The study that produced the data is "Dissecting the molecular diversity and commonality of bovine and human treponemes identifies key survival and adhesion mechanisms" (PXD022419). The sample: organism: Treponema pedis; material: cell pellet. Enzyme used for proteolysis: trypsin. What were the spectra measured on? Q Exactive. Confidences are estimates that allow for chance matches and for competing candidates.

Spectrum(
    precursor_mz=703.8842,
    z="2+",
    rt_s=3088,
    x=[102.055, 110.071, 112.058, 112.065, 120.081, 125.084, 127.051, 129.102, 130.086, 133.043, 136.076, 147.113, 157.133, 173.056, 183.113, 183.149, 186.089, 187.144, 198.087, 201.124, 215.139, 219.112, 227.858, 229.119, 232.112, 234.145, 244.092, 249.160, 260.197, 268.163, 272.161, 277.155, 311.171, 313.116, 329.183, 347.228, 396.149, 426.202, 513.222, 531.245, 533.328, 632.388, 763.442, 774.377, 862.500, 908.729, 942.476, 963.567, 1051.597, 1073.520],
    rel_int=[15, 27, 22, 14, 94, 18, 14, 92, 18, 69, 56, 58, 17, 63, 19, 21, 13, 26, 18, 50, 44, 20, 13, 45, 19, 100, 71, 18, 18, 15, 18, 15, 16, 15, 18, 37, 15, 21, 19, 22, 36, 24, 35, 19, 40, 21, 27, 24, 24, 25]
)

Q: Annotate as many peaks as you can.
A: y1 +K at 147.113; y2 +S at 234.145; y3 +I at 347.228; y5 +SV at 533.328; y6 +V at 632.388; y7 +M at 763.442; y8 +V at 862.500; y9 +T at 963.567; b2 +LD at 229.119; y1-H2O at 129.102; y1-NH3 at 130.086; b5-H2O at 426.202; a2 at 201.124; int(DGA) at 244.092

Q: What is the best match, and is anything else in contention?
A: LDGASTVMVSVISK - confident

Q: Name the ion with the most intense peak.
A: The peak at m/z 234.145 is assigned to y2, which represents the last 2 residues (SK), charge 1+.

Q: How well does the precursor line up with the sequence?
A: That is an error of +3.7 ppm, since the calculated m/z is 703.8816.

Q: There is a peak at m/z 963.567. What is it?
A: The ion at m/z 963.567 is y9, corresponding to the last 9 residues (TVMVSVISK), charge 1+.

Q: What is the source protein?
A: Nucleoside transporter/FeoB GTPase Gate domain-containing protein (TPE_2781, S6A2C5, Treponema pedis), residues 34 to 47.